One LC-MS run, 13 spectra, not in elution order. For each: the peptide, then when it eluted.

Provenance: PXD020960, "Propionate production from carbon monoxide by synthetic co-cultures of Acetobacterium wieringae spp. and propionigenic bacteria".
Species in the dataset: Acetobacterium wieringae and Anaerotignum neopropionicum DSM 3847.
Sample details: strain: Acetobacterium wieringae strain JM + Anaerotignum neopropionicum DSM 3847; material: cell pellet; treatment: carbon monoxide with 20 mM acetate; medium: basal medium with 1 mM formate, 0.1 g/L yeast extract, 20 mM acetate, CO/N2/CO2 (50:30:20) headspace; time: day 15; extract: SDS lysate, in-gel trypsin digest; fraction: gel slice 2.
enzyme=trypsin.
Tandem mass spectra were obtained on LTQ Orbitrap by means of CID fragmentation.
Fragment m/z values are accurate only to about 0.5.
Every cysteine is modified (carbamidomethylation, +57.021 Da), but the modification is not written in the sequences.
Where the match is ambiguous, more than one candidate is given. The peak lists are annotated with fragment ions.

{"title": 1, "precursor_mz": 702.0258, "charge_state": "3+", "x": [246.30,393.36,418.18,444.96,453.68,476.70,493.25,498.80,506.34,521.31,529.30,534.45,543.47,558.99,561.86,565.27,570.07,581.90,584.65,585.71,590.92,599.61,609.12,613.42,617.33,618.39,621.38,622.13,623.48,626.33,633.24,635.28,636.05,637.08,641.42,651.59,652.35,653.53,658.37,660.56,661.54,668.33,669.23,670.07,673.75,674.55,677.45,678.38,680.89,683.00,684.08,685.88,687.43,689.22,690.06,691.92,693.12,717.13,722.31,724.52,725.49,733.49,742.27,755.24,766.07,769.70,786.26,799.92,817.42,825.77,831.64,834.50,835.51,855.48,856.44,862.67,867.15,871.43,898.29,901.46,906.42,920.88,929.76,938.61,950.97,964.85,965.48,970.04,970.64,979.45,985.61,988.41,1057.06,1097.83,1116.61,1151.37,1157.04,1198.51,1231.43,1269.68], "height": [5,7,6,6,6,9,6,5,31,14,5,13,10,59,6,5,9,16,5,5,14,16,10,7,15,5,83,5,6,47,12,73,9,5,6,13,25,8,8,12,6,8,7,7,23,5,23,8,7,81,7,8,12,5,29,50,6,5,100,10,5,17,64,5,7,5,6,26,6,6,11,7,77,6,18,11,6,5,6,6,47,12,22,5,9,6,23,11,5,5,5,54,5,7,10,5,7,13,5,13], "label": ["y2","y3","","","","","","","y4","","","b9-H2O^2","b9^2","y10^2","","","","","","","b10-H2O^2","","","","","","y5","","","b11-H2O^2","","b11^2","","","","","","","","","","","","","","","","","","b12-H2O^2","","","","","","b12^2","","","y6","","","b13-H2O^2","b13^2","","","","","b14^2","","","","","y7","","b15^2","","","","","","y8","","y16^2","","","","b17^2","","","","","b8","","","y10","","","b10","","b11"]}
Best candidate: VFCHEITTPIAITDLM(ox)AR (very high, 99%)
Elution time: 37.4 minutes

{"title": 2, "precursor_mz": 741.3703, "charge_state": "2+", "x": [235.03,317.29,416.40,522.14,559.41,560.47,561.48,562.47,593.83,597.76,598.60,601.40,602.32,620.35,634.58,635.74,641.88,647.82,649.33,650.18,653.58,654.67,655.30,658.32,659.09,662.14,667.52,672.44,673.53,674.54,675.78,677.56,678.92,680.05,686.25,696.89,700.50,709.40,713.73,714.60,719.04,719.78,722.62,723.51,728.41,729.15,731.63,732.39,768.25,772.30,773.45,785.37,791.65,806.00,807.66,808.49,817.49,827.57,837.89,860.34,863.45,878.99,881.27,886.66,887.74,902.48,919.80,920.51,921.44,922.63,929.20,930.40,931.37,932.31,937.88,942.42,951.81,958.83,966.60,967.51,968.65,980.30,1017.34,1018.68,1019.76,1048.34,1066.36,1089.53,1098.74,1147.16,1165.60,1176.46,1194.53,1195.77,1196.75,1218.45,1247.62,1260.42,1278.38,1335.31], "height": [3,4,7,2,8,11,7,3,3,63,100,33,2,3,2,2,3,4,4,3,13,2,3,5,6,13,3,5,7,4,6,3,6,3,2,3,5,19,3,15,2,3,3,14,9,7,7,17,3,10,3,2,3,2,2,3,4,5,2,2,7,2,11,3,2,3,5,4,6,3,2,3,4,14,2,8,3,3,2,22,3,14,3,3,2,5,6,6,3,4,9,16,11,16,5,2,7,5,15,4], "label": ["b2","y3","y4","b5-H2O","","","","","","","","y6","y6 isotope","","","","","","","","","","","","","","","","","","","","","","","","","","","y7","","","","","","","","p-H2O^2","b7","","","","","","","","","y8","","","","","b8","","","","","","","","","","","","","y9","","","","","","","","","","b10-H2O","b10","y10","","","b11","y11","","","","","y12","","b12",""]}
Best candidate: M(ox)SASM(ox)DLIGQVLGK (very high, 99%)
Elution time: 38.2 minutes

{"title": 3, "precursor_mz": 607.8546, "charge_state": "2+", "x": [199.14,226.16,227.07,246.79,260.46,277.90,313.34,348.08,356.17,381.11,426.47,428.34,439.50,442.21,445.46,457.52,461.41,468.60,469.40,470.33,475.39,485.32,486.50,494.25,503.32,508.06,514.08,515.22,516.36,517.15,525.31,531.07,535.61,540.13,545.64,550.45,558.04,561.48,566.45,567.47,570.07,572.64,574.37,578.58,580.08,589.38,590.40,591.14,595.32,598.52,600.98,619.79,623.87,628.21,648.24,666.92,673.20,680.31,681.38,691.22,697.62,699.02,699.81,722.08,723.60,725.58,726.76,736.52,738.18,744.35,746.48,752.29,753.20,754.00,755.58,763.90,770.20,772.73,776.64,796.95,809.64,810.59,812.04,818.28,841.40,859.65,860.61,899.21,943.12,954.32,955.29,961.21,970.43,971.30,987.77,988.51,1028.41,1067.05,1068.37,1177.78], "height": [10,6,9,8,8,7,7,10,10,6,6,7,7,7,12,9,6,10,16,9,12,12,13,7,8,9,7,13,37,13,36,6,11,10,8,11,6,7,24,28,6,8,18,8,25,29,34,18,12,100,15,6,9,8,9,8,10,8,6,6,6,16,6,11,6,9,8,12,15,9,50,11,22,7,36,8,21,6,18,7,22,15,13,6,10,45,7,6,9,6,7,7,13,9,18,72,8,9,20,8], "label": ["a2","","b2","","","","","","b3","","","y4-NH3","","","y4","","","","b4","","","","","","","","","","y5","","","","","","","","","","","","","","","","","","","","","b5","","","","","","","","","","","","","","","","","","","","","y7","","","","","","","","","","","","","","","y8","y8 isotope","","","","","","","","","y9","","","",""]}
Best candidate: IIEIETAGQLK (very high, 99%)
Elution time: 28.5 minutes

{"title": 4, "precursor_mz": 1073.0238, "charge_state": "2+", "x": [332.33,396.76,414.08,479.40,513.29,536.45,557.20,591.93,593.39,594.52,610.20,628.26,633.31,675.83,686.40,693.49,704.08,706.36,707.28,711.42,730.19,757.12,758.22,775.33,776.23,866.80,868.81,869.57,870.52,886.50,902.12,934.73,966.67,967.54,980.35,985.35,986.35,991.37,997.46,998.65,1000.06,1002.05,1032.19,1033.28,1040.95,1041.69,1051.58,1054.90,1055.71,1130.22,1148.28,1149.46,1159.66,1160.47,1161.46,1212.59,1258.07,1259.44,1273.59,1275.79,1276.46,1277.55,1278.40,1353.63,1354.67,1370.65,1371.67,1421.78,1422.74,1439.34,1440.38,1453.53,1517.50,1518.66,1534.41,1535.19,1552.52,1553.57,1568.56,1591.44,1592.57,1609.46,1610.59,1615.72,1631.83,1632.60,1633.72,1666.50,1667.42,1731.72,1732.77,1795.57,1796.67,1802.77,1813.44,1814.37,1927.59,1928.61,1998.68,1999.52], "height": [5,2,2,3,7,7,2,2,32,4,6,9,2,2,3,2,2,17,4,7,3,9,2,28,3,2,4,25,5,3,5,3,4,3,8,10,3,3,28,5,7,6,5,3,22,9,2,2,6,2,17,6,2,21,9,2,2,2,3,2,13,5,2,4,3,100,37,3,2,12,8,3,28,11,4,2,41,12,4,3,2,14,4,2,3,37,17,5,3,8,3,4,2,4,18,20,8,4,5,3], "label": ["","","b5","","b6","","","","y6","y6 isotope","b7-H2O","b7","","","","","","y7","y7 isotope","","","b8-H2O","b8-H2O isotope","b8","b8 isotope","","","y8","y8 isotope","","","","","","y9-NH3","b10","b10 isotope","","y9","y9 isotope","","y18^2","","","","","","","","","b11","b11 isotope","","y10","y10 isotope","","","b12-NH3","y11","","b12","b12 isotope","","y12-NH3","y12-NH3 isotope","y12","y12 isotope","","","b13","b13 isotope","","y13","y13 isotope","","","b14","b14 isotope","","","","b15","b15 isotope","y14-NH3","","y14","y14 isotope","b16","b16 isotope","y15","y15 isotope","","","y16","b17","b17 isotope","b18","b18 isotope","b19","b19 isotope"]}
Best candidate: AAAEAVDM(ox)PLYQYLGGFNAK (very high, 99%)
Elution time: 44.1 minutes

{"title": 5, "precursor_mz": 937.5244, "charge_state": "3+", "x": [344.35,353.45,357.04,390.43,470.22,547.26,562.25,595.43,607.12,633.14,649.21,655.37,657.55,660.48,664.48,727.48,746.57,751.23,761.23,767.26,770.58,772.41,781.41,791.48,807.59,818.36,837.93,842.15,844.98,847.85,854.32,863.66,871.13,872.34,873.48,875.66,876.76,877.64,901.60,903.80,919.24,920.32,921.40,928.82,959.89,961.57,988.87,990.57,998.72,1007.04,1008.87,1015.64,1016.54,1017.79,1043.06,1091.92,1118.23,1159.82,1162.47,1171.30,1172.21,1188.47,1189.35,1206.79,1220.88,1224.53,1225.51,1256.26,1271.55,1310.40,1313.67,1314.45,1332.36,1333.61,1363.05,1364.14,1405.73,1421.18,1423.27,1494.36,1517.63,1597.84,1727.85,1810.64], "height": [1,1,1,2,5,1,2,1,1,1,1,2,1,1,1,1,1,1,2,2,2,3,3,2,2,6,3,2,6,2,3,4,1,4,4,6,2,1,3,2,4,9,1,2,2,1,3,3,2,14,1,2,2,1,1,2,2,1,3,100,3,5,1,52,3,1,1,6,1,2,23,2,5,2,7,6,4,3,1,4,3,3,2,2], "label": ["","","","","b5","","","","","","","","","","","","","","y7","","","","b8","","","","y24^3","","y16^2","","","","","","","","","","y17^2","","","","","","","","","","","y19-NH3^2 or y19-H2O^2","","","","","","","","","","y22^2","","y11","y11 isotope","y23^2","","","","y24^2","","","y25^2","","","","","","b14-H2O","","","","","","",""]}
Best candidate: LADVAPTLLDLMGLAKPAQMTGETLIK (very high, 99%)
Elution time: 57.9 minutes

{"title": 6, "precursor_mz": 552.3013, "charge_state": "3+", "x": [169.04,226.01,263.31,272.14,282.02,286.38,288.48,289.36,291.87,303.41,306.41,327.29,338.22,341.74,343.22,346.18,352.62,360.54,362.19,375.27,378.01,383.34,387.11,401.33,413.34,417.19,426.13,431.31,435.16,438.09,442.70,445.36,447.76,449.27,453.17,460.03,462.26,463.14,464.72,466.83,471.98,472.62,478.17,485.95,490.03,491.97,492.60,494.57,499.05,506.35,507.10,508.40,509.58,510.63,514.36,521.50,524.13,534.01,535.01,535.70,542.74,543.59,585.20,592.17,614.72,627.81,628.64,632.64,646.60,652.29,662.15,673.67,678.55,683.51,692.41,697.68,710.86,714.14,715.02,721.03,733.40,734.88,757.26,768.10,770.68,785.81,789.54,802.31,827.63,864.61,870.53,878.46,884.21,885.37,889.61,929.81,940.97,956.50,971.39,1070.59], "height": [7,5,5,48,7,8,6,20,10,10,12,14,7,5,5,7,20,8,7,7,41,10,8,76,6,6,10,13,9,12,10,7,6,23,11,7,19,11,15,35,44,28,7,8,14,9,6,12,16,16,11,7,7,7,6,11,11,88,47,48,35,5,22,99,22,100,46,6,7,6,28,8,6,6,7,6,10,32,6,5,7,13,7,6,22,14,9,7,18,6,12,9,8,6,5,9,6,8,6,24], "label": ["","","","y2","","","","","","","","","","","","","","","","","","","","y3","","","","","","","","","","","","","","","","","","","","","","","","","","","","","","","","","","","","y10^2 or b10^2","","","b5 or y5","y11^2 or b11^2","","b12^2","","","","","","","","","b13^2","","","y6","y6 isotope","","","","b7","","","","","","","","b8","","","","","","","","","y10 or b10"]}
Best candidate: TPCLLTAIAELAEPR (very high, 99%)
Elution time: 56.7 minutes

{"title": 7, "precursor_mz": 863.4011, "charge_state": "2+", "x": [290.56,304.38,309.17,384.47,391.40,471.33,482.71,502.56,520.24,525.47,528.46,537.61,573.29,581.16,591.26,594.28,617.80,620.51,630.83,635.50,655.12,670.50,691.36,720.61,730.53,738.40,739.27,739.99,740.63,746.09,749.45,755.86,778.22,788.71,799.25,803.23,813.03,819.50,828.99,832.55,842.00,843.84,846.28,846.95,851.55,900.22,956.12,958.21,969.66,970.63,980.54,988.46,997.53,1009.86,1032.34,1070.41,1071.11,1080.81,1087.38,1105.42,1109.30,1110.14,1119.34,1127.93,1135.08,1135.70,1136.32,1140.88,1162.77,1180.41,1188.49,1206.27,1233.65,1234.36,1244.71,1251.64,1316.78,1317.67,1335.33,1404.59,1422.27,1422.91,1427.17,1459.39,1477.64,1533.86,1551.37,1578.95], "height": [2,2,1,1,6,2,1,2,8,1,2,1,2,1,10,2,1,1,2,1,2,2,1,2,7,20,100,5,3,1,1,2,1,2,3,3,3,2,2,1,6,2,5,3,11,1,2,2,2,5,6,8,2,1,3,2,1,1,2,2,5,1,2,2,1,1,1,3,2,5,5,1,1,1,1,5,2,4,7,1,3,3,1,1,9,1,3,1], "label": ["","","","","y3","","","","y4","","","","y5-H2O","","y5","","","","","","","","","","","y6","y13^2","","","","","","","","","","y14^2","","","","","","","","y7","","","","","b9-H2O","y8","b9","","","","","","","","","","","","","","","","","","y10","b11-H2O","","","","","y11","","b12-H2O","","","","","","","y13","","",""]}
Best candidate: TFPEAAEELFAESER (very high, 99%)
Elution time: 44.6 minutes

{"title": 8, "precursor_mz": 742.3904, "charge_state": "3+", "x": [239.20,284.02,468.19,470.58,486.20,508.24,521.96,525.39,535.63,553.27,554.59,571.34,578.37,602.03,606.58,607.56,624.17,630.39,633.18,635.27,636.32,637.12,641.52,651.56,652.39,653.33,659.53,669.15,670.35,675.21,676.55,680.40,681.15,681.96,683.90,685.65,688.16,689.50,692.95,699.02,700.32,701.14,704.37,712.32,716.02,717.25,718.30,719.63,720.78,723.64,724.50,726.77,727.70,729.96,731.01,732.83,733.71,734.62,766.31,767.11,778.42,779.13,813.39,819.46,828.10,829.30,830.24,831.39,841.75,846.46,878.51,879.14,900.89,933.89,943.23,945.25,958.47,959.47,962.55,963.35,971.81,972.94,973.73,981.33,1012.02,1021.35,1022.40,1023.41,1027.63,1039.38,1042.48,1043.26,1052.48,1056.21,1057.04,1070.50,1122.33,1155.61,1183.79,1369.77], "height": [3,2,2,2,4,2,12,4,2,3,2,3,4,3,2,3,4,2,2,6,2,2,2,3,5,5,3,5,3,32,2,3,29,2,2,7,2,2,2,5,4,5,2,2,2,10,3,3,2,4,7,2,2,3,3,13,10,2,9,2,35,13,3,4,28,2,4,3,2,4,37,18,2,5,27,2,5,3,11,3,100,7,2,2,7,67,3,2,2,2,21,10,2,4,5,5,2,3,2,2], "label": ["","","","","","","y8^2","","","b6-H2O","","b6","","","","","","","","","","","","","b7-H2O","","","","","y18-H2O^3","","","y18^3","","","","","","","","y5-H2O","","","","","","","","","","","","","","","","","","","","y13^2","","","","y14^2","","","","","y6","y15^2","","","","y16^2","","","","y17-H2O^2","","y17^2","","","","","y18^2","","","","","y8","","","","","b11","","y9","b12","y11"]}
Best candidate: LAVGETVADTLLPVQNEYHR (very high, 99%)
Elution time: 39.5 minutes

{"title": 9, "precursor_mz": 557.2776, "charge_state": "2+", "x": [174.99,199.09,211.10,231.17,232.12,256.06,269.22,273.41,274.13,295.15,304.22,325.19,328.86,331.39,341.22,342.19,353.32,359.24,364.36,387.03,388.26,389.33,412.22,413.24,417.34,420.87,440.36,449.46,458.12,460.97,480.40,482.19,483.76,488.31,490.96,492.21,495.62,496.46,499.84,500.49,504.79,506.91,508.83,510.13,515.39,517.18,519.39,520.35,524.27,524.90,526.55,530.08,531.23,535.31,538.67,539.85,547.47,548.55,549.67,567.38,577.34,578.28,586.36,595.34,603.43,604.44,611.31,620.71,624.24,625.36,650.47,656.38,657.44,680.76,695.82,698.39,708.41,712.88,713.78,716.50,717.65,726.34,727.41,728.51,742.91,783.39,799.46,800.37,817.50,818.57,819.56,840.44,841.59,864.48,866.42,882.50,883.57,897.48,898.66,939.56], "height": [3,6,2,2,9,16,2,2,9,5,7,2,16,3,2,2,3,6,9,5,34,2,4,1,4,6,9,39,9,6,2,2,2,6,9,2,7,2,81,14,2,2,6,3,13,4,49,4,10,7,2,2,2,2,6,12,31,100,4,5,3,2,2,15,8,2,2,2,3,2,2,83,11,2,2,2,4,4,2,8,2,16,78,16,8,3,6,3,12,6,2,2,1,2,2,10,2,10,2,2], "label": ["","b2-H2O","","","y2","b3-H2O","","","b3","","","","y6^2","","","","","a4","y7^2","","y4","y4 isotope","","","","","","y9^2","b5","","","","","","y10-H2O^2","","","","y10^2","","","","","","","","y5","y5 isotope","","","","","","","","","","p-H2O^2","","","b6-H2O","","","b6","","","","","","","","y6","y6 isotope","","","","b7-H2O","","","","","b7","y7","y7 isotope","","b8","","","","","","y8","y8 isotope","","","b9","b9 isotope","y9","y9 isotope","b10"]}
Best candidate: DTGLAHMGVGR (very high, 99%)
Elution time: 20.7 minutes

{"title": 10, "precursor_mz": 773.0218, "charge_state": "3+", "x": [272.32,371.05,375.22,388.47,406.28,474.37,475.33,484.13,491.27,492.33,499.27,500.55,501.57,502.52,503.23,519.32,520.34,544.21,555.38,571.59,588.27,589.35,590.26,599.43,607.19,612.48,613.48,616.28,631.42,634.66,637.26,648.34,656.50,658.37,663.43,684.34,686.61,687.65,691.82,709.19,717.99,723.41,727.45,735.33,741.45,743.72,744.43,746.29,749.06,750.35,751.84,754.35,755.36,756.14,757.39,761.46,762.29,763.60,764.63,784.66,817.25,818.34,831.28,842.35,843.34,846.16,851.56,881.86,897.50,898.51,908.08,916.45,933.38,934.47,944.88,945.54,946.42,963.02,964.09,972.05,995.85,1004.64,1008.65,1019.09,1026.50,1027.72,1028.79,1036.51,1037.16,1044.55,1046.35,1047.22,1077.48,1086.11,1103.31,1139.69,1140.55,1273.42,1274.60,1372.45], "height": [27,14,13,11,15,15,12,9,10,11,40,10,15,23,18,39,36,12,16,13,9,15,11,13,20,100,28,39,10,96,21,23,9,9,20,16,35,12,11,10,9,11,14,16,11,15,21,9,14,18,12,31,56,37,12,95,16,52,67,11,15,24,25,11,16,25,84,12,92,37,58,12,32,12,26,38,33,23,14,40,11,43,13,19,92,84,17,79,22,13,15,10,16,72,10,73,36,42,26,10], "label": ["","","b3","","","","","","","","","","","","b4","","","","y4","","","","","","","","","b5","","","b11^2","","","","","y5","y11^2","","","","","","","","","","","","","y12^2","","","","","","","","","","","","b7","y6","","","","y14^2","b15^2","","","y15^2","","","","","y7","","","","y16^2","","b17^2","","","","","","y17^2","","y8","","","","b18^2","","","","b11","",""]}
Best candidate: NMEQISDKPTEVNFENMYK (very high, 99%)
Elution time: 32.3 minutes

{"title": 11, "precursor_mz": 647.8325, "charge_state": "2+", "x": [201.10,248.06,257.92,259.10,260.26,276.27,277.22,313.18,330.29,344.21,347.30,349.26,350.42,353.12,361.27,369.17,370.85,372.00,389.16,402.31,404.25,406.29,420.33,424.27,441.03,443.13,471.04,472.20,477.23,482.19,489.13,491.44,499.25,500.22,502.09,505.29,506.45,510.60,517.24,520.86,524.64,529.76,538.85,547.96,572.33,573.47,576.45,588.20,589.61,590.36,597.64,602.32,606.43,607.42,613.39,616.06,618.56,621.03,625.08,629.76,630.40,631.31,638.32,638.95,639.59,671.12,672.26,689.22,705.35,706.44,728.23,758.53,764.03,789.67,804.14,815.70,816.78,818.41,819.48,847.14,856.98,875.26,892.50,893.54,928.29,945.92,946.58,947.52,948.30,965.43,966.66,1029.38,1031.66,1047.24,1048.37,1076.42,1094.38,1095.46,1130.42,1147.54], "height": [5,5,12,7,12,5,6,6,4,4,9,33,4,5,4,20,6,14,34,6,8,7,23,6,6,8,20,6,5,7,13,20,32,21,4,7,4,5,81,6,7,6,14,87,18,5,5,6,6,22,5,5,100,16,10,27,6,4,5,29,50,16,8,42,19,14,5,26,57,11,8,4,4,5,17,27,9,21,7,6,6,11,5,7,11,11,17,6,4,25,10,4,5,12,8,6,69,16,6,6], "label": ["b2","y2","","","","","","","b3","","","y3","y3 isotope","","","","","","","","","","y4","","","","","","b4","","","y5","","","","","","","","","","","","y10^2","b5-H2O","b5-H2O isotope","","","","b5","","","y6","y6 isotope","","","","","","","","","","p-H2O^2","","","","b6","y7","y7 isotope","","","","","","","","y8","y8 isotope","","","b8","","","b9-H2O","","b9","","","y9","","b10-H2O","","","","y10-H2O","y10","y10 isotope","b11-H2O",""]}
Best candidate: TVEM(ox)LVDAATTK (very high, 99%)
Elution time: 29.1 minutes

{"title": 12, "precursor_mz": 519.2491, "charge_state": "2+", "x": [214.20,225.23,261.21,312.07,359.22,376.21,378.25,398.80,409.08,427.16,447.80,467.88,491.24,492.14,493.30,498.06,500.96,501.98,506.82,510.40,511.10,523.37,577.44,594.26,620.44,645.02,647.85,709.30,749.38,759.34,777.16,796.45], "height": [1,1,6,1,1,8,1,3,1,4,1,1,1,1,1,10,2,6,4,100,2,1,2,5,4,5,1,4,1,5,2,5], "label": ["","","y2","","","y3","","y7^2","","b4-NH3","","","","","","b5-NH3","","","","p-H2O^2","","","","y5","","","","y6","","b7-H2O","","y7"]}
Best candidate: QLSDAFDNK (very high, 99%)
Elution time: 21.5 minutes

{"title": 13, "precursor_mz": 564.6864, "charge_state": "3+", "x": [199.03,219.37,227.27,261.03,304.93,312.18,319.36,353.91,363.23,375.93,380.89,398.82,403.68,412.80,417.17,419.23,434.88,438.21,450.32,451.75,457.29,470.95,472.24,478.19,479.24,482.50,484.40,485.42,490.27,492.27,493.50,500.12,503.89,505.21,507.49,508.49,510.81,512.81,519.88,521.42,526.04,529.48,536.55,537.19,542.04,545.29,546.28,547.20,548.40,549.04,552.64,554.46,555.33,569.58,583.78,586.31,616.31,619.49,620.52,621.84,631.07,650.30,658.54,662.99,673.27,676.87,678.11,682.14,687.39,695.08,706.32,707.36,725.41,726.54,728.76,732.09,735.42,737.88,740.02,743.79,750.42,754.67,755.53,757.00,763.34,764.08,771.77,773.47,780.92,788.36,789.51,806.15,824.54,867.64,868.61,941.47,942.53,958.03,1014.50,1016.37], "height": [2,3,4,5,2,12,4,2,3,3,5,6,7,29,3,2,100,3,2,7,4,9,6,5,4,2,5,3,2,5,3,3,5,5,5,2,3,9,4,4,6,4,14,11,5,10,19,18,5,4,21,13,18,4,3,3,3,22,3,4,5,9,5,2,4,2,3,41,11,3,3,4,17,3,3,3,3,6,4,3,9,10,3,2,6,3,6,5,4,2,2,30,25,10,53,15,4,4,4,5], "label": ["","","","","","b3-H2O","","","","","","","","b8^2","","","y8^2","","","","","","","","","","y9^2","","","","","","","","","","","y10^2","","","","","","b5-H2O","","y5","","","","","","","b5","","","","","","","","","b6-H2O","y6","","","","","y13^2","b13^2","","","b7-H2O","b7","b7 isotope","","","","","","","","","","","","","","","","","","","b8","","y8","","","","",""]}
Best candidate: ELSPQLGVPIILLTAK (very high, 99%)
Elution time: 51.7 minutes